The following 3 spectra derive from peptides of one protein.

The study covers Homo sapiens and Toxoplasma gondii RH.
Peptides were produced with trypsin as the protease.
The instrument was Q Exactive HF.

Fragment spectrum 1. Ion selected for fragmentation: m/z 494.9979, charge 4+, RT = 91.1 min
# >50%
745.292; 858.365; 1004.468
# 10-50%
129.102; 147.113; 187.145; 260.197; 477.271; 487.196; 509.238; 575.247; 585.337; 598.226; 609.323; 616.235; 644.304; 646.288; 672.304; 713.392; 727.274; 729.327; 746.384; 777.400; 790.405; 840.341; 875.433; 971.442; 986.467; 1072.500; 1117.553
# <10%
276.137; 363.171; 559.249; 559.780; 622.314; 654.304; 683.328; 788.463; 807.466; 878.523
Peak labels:
147.113 y1
260.197 y2
609.323 y5
746.384 y6
875.433 y7
1004.468 y8
1117.553 y9
276.137 b2
363.171 b3
575.247 b5
646.288 b6
129.102 y1-18
986.467 y8-18
729.327 b7-18
487.196 internal HYAD
509.238 internal LEEH
Peptide call: M(ox)KSPDATLLEEHYADLK (confidence 99%)

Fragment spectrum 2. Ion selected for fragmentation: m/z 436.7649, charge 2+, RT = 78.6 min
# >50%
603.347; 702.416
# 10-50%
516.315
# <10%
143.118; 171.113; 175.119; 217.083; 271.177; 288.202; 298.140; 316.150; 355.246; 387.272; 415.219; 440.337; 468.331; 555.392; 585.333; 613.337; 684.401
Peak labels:
175.119 y1
288.202 y2
387.272 y3
516.315 y4
603.347 y5
702.416 y6
171.113 b2
271.177 y2-17
684.401 y6-18
143.118 a2
217.083 internal SE
298.140 internal VSE-18
316.150 internal VSE
415.219 internal VSEV
Peptide call: GLVSEVIR (confidence 99%)

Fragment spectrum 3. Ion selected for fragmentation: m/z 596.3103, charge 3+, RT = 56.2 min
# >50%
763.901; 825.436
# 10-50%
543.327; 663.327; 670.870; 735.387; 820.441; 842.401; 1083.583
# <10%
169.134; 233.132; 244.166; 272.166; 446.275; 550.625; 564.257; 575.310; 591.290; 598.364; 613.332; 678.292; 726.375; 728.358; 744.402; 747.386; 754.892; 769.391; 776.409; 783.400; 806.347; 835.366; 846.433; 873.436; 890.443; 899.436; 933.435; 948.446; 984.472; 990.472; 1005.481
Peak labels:
446.275 y4
543.327 y5
272.166 y5^2+
744.402 y7
873.436 y8
1083.583 y10
670.870 y12^2+
735.387 y13^2+
763.901 y14^2+
820.441 y15^2+
754.892 y14-18^2+
233.132 a2
Peptide call: M(ox)LGETRPLESNPGTLR (confidence 99%)
Another precursor seems to contribute: SPDNLVSGMNR, charge 2, m/z 595.28; its peaks: y5 564.257, y6 663.327, y7 776.409, y9 1005.481

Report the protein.
Nucleoside diphosphate kinase (BN1205_050530, B9Q287, Toxoplasma gondii).

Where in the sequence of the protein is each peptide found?
GLVSEVIR (21-28), MKSPDATLLEEHYADLK (42-58), MLGETRPLESNPGTLR (92-107).

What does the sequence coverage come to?
26% coverage, from 41 of 155 residues.